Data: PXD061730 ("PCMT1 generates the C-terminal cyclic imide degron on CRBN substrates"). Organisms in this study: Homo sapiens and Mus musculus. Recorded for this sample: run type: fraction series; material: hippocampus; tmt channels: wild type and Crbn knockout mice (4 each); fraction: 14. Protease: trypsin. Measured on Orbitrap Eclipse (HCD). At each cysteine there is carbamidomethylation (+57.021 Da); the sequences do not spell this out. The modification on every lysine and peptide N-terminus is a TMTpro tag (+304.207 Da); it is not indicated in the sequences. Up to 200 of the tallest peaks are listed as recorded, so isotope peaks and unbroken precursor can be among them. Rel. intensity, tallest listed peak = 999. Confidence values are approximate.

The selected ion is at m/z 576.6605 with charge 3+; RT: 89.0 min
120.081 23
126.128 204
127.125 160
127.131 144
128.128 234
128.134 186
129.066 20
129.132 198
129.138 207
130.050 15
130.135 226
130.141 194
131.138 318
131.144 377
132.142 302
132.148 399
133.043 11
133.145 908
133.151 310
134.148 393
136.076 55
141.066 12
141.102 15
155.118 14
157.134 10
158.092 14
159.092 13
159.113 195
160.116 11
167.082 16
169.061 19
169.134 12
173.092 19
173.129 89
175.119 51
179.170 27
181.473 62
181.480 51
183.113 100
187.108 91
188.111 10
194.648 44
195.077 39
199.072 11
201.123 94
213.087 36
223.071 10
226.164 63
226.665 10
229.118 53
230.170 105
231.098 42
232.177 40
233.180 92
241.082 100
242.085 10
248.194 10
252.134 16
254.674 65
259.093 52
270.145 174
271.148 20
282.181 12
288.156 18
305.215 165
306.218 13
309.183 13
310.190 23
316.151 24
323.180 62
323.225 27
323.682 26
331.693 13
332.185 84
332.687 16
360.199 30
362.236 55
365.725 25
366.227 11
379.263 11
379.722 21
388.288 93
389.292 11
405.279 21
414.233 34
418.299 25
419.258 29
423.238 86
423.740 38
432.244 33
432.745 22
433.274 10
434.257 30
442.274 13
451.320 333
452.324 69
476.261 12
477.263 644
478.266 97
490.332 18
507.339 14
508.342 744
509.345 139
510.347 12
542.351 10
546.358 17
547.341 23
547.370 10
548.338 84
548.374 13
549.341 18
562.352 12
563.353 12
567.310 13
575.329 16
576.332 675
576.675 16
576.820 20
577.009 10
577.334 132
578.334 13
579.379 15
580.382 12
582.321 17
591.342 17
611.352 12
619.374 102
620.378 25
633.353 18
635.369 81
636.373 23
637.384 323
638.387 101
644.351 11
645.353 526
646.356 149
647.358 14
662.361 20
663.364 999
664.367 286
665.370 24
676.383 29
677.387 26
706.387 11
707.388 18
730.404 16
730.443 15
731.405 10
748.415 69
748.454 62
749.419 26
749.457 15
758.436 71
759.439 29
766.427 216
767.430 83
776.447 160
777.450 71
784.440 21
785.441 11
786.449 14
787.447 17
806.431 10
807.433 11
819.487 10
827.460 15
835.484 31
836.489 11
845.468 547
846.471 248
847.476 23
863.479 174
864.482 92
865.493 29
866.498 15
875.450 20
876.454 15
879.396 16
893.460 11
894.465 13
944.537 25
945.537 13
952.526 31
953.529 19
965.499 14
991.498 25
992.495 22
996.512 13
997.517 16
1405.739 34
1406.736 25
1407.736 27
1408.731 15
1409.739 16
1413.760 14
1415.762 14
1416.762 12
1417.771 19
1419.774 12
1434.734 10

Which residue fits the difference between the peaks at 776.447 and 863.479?
They sit 87.032 apart, and that matches serine (S) (residue mass 87.032).

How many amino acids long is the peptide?
Number of residues: 11.

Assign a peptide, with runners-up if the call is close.
GDVSISVEEGK
Confidence: 0.99

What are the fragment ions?
y1 = 451.320, y1++ = 226.164, y2 = 508.342, y2++ = 254.674, y3 = 637.384, y4 = 766.427, y6 = 952.526, b1 = 362.236, b2 = 477.263, b4 = 663.364, b5 = 776.447, b6 = 863.479, y2-H2O = 490.332, y3-H2O = 619.374, y3-H2O++ = 310.190, y4-H2O = 748.415, b4-H2O = 645.353, b5-H2O = 758.436, b6-H2O = 845.468, b7-H2O = 944.537, a3 = 548.338, a4 = 635.369, a5 = 748.454, a6 = 835.484, parent++ = 864.482, internal VS-CO = 159.113, internal SI-CO = 173.129, internal SI-H2O = 183.113, internal VS = 187.108, internal SI = 201.123, internal VE = 229.118, internal EE-CO = 231.098, internal EE-H2O = 241.082, internal EE = 259.093, internal SIS-H2O = 270.145, internal SIS = 288.156, internal SVE = 316.151, intact tag = 305.215, tag reporter = 126.128, tag reporter = 127.125, tag reporter = 127.131, tag reporter = 128.128, tag reporter = 128.134, tag reporter = 129.132, tag reporter = 129.138, tag reporter = 130.135, tag reporter = 130.141, tag reporter = 131.138, tag reporter = 131.144, tag reporter = 132.142, tag reporter = 132.148, tag reporter = 133.145, tag reporter = 133.151, tag reporter = 134.148, internal VS-CO isotope = 160.116, internal VS isotope = 188.111, y1++ isotope = 226.665, internal EE-H2O isotope = 242.085, internal SIS-H2O isotope = 271.148, intact tag isotope = 306.218, y1 isotope = 452.324, b2 isotope = 478.266, y2 isotope = 509.345, y2 2nd isotope = 510.347, a3 isotope = 549.341, y3-H2O isotope = 620.378, a4 isotope = 636.373, y3 isotope = 638.387, b4-H2O isotope = 646.356, b4-H2O 2nd isotope = 647.358, b4 isotope = 664.367, b4 2nd isotope = 665.370, y4-H2O isotope = 749.419, a5 isotope = 749.457, b5-H2O isotope = 759.439, y4 isotope = 767.430, b5 isotope = 777.450, a6 isotope = 836.489, b6-H2O isotope = 846.471, b6-H2O 2nd isotope = 847.476, b7-H2O isotope = 945.537, y6 isotope = 953.529

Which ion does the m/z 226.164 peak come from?
You are looking at y1++ at m/z 226.164, which corresponds to the last residue (K), charge 2+.

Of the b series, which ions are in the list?
b1, b2, b4, b5 and b6.

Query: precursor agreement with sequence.
Calc. m/z 576.6606, error -0.1 ppm.

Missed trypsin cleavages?
No missed sites.